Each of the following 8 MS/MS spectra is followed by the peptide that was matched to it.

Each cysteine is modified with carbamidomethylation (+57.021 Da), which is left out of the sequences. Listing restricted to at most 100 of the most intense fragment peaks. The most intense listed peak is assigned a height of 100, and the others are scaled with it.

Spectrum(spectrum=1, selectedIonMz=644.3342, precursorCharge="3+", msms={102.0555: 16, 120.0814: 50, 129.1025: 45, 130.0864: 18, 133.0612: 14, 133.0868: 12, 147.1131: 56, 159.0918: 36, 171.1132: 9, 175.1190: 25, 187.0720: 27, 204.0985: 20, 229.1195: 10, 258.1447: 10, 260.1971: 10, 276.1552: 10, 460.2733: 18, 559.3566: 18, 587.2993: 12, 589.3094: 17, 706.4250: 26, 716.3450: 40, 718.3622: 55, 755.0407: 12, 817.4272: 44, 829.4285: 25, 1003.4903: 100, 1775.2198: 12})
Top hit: (+42.01)-TSKVEELVGEVEEALEK, 99%
Backbone bonds with an ion: 10 of 16
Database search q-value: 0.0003
Matched peaks:
immonium E 102.06
y1-H2O 129.10
y1-NH3 130.09
y1 147.11
GE internal 187.07
VE internal 229.12
y2-H2O 258.14
y2 276.16
y4 460.27
b5 587.30
y5 589.31
b6 716.35
y6 718.36
y7 817.43
b7 829.43
y9 1003.49

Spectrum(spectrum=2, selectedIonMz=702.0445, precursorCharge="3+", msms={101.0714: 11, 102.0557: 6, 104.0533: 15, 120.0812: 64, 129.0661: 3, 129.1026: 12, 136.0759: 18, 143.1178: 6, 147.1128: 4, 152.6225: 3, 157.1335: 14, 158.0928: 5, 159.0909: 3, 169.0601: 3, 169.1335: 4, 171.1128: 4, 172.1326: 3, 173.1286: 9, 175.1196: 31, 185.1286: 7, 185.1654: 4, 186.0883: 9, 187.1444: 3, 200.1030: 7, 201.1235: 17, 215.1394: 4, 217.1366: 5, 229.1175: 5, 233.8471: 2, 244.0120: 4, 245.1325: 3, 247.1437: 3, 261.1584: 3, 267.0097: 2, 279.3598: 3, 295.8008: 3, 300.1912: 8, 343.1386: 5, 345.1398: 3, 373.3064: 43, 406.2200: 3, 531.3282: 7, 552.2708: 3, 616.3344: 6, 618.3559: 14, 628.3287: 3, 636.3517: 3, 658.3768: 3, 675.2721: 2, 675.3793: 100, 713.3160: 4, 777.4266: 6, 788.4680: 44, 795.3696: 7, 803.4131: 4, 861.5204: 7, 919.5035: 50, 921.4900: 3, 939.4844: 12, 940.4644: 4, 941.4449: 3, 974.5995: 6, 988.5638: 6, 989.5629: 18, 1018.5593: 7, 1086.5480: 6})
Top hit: ELAQQVAAQFVMLGSSVGLR, 90%
Backbone bonds with an ion: 8 of 19
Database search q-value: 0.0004
Matched peaks:
immonium Q 101.07
a1 102.06
immonium M 104.05
immonium F 120.08
VA-CO internal 143.12
LA-CO internal 157.13
y1-NH3 158.09
VA internal 171.11
y1 175.12
LA internal 185.13
AQ internal 200.10
a2 215.14
ML-CO internal 217.14
ML internal 245.13
FV internal 247.14
y5 531.33
b5-H2O 552.27
y6 618.36
y7 675.38
y8 788.47
y9 919.50
b9-H2O 921.49
b9 939.48
y10 1018.56
b10 1086.55

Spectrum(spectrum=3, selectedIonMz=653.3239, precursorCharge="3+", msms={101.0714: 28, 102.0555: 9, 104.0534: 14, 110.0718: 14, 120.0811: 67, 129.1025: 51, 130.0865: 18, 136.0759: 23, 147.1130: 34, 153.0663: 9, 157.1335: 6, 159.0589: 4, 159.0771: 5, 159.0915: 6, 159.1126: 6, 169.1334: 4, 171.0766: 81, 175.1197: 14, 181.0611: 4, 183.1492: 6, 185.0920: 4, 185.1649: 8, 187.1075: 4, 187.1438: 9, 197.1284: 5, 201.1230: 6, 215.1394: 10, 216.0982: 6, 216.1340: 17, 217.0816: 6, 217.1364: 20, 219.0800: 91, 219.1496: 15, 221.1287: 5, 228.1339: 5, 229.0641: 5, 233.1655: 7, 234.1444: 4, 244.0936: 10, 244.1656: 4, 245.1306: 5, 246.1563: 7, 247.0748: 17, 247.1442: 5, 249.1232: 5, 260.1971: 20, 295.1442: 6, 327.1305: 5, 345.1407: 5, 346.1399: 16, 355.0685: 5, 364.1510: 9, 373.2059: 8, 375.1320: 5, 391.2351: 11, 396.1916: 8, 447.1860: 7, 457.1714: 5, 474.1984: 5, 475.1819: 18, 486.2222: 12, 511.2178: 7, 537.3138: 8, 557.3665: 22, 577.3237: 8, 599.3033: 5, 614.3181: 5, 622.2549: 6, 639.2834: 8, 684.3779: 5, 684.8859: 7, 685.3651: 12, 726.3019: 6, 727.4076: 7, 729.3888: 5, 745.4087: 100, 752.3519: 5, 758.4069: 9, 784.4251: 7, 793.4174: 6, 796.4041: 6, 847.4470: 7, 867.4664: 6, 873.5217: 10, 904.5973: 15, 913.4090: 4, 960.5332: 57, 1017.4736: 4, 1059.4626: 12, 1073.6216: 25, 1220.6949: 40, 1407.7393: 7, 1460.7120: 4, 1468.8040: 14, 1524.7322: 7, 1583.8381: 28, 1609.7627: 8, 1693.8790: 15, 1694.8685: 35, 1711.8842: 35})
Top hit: DMQDTFFISKPATSELK, 99%
Backbone bonds with an ion: 11 of 16
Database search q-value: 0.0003
Matched peaks:
immonium Q 101.07
immonium E 102.06
immonium M 104.05
immonium F 120.08
y1-H2O 129.10
y1-NH3 130.09
y1 147.11
IS internal 201.12
QD-CO internal 216.10
SK internal 216.13
DT internal 217.08
a2 219.08
TF-CO internal 221.13
b2-H2O 229.06
QD internal 244.09
b2 247.07
TF internal 249.12
y2 260.20
FF internal 295.14
QDT-H2O internal 327.13
QDT internal 345.14
DTF-H2O internal 346.14
DTF internal 364.15
y7++ 373.21
b3 375.13
TFF internal 396.19
PATSE internal 486.22
DTFF internal 511.22
y10++ 537.31
y5 577.32
PATSEL internal 599.30
y12++ 684.38
y12++ 13C 684.89
y7-H2O 727.41
y7 745.41
y15-H2O++ 847.45
y9 960.53
y10 1073.62
y11 1220.69
y13 1468.80
y14 1583.84
y15-H2O 1693.88
y15-NH3 1694.87
y15 1711.88

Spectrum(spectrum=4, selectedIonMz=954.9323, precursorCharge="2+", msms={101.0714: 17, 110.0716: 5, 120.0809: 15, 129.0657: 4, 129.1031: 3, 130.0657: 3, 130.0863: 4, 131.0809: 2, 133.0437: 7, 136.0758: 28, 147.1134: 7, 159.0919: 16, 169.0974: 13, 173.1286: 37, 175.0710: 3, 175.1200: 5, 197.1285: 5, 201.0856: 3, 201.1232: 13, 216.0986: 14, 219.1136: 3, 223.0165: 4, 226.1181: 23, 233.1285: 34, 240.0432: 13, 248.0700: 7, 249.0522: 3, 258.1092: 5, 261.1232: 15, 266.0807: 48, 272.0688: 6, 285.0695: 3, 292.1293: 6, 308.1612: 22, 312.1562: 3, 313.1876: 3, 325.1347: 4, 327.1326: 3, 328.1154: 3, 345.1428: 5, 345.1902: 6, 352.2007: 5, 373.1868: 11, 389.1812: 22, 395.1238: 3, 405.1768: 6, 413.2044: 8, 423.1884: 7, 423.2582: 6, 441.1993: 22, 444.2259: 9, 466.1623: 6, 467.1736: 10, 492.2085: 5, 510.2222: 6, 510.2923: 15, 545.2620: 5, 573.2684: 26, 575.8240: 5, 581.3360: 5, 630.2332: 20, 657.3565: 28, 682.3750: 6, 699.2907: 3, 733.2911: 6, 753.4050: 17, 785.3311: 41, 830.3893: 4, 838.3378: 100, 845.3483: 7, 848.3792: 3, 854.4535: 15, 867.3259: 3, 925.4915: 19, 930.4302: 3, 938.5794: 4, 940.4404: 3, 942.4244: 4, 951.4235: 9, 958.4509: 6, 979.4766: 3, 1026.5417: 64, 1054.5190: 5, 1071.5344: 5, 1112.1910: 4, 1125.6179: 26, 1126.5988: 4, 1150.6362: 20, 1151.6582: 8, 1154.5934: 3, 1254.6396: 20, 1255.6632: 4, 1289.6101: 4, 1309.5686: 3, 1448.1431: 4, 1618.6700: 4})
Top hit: LQAGSEGSDILPAGFAECS, 90%
Backbone bonds with an ion: 6 of 18
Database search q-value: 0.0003
Matched peaks:
immonium Q 101.07
immonium F 120.08
immonium C(cam) 133.04
AGS internal 216.10
PAG internal 226.12
y2-H2O 248.07
y2 266.08
b3 313.19
AGSE internal 345.14
b4-H2O 352.20
PAGF internal 373.19
y3 395.12
GFAE internal 405.18
PAGFA internal 444.23
y4 466.16
PAGFAE internal 573.27
y8 838.34
b10-H2O 940.44
y9 951.42
b10 958.45
b11-NH3 1054.52
b11 1071.53

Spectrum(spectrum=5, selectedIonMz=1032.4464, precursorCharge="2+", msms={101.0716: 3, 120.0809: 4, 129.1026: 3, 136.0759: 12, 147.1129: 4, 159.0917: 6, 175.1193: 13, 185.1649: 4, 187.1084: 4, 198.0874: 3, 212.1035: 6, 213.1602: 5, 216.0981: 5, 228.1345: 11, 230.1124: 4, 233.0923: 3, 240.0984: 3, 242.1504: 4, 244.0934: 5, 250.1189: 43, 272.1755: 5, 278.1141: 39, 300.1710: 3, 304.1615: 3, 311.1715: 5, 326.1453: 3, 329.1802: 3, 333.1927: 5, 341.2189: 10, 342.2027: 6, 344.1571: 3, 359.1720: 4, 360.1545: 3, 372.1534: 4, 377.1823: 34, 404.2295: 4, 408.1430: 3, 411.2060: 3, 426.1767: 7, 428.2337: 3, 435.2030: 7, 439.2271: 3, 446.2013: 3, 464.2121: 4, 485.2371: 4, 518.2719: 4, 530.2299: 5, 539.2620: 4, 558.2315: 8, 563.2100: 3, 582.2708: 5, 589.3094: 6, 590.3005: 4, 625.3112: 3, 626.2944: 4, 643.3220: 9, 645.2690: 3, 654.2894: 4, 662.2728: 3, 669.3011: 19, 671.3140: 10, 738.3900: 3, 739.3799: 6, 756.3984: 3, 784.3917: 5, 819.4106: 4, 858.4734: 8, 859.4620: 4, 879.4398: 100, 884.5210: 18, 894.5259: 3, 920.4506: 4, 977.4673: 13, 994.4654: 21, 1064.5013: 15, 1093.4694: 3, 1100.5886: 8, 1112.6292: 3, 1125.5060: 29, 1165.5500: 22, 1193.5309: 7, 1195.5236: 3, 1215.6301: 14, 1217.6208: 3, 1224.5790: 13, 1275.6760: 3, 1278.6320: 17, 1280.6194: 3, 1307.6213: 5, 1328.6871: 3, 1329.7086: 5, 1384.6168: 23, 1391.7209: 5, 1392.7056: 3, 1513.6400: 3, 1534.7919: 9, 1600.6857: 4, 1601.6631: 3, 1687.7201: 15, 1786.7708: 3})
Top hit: NYVSSECVMDPISFMER, 99%
Backbone bonds with an ion: 14 of 16
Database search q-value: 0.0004
Matched peaks:
immonium F 120.08
immonium Y 136.08
y1 175.12
VS internal 187.11
a2 250.12
b2 278.11
y2 304.16
b3-H2O 359.17
b3-NH3 360.15
b3 377.18
y3 435.20
b4-H2O 446.20
b4 464.21
y4 582.27
b6-H2O 662.27
y5 669.30
y7 879.44
y8 994.47
y9 1125.51
y10 1224.58
y11 1384.62
y12 1513.64
y13 1600.69
y14 1687.72
y15 1786.77

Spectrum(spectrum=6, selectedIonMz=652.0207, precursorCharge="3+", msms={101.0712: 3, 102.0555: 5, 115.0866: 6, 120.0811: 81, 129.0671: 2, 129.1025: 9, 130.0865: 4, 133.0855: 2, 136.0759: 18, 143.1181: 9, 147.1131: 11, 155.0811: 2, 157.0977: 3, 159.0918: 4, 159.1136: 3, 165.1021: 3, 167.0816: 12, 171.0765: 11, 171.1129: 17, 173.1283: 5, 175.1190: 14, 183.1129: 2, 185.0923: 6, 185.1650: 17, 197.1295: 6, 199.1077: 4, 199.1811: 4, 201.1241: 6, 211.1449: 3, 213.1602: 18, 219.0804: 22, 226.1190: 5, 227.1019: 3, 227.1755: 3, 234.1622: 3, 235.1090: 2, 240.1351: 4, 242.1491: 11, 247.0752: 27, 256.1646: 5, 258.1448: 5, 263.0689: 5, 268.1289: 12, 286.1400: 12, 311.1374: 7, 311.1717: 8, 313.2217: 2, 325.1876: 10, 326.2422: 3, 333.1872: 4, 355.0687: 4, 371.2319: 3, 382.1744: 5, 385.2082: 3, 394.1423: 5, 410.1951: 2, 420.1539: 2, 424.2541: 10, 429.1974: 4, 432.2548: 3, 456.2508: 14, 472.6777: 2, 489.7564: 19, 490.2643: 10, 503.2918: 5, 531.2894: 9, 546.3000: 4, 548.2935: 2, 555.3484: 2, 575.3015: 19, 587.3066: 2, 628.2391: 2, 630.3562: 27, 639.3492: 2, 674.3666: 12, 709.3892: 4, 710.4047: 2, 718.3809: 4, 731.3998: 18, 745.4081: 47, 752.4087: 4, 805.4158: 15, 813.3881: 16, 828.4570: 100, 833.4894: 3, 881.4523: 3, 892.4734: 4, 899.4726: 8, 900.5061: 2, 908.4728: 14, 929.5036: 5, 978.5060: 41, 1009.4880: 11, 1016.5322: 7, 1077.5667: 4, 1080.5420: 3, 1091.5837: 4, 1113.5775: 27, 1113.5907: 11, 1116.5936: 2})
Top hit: LGAVTSVVFAGFSSQAVASR, 99%
Backbone bonds with an ion: 9 of 19
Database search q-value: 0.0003
Matched peaks:
immonium Q 101.07
immonium F 120.08
a2 143.12
b2 171.11
y1 175.12
b3 242.15
y3 333.19
b5-H2O 424.25
y4 432.25
y5 503.29
y7 718.38
y8 805.42
y18++ 892.47
y11 1080.54

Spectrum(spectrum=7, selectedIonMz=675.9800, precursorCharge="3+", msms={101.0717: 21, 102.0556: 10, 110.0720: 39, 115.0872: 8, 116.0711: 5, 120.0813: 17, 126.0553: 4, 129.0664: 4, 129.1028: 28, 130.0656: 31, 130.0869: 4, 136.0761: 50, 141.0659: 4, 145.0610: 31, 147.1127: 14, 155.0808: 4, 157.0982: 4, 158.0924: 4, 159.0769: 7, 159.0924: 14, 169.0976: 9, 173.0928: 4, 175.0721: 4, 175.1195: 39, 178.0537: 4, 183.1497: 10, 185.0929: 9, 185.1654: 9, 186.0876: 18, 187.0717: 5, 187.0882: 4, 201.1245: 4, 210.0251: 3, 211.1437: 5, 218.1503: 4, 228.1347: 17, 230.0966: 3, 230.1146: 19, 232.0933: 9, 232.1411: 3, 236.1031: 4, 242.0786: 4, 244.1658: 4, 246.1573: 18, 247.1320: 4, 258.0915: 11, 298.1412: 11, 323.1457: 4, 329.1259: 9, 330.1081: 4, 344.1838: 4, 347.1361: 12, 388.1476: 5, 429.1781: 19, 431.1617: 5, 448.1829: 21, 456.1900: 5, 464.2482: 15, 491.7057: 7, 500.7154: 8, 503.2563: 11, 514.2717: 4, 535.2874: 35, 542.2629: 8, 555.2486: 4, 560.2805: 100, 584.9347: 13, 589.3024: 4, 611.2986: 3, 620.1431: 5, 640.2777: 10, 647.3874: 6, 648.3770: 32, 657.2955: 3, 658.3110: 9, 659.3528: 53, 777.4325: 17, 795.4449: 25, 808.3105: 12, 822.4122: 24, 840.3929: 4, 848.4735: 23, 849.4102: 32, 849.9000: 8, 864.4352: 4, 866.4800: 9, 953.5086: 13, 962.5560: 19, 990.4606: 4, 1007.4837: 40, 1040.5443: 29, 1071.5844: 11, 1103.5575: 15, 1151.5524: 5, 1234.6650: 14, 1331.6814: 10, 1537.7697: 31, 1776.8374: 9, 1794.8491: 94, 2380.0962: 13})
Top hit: SGSPCSVSSHSSAFLATSTR, 99%
Backbone bonds with an ion: 13 of 19
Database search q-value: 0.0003
Matched peaks:
immonium H 110.07
immonium F 120.08
b2 145.06
y1-NH3 158.09
y1 175.12
b3 232.09
y4 464.25
y5 535.29
y11++ 589.30
y6 648.38
y7-H2O 777.43
y7 795.44
y16-H2O++ 840.39
y8-H2O 848.47
y16++ 849.41
y8 866.48
y9 953.51
y10 1040.54
y15 1537.77
y17-H2O 1776.84
y17 1794.85

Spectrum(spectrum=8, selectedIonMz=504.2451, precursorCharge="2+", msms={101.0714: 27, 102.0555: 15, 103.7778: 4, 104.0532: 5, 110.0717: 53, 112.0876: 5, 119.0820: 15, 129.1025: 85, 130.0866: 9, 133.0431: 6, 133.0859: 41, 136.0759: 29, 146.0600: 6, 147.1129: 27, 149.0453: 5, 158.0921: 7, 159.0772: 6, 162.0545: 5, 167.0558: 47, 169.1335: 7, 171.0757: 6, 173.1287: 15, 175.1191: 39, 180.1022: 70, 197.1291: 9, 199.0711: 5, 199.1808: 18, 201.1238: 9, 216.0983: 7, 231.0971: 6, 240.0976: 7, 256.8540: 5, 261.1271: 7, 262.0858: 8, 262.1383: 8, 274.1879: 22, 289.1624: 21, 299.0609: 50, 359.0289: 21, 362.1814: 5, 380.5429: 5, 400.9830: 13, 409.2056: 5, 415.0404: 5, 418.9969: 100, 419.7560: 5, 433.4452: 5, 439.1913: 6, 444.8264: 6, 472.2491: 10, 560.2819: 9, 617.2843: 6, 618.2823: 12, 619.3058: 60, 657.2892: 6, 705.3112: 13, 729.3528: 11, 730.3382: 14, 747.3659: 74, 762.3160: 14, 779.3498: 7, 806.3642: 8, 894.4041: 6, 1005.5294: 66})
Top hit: IM(+15.99)QSEEVR, 99%
Backbone bonds with an ion: 5 of 7
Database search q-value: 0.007
Matched peaks:
immonium Q 101.07
immonium E 102.06
immonium M 104.05
immonium R-NH3 112.09
y1-NH3 158.09
y1 175.12
b2-CH4SO 197.13
b2 261.13
y2 274.19
y7-NH3++ 439.19
precursor-CH4SO++ 472.25
y5 619.31
y6-H2O 729.35
y6-NH3 730.34
y6 747.37
y7 894.40

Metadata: The origin of the sample is Trypanosoma brucei. The enzyme used for digestion was trypsin. The peptides were measured on Q Exactive. Fragment peaks have been charge-reduced to 1+ wherever their charge could be determined.